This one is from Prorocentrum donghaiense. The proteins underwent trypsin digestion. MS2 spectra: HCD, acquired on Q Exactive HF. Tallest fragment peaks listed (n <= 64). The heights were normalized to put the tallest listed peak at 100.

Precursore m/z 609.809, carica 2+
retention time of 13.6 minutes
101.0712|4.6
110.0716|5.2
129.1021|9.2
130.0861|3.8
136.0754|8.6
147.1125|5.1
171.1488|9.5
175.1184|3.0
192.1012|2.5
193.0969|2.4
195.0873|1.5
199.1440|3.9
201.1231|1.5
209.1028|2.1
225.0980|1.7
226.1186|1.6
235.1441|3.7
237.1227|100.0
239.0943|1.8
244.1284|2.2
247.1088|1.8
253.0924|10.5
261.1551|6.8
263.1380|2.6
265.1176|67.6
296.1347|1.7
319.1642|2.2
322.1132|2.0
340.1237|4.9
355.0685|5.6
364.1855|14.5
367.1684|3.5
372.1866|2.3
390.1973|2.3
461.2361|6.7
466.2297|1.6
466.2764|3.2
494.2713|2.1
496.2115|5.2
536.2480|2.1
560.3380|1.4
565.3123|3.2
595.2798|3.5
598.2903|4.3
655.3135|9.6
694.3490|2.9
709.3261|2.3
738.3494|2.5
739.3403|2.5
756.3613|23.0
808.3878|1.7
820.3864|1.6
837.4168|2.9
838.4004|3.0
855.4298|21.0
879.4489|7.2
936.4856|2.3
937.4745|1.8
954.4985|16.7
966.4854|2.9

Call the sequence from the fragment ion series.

At charge 2+, a precursor m/z of 609.809 gives a neutral mass of 1217.603 Da.

y series from the C-terminal end, starting value H2O + H+ (19.018):
y1 147.1125: +128.0947 = K
y2 261.1551: +114.0426 = N
y3 390.1973: +129.0422 = E
y4 461.2361: +71.0388 = A
y5 598.2903: +137.0542 = H
y6 655.3135: +57.0232 = G
y7 756.3613: +101.0478 = T
y8 855.4298: +99.0685 = V
y9 954.4985: +99.0687 = V
Interval from the last y ion to the full peptide (MH+): 264.11 = a gap that may be T + Y (this step gives no order)

Beginning at a proton (1.007), read the b ions from the N-terminus:
b2 265.1176: +264.1103 = a gap that may be T + Y (this step gives no order)
b3 364.1855: +99.0679 = V

Combined: [264.1103]VVTGHAENK. These steps give only the mass of each gap.

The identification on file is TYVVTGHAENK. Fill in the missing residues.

The gap of 264.1103 is TY, calculated 264.111.
Its calculated mass is 1217.604 Da, and the precursor gives 1217.603.

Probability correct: 99%
Fragment matches: 237.1227 = a2; 265.1176 = b2; 756.3613 = y7; 855.4298 = y8; 954.4985 = y9; 364.1855 = b3; 655.3135 = y6; 171.1488 = internal-VV-28; 129.1021 = y1-18; 136.0754 = Imm-Y; 261.1551 = y2; 461.2361 = y4; 110.0716 = Imm-H; 147.1125 = y1; 598.2903 = y5; 199.1440 = internal-VV; 130.0861 = y1-17; 235.1441 = internal-YV-28; 367.1684 = internal-TGHA; 838.4004 = y8-17; 837.4168 = y8-18; 263.1380 = internal-YV; 739.3403 = y7-17; 738.3494 = y7-18; 390.1973 = y3; 372.1866 = y3-18; 936.4856 = y9-18; 244.1284 = y2-17; 209.1028 = internal-HA; 937.4745 = y9-17; 247.1088 = b2-18; 296.1347 = internal-TGH; 195.0873 = internal-GH; 201.1231 = internal-VT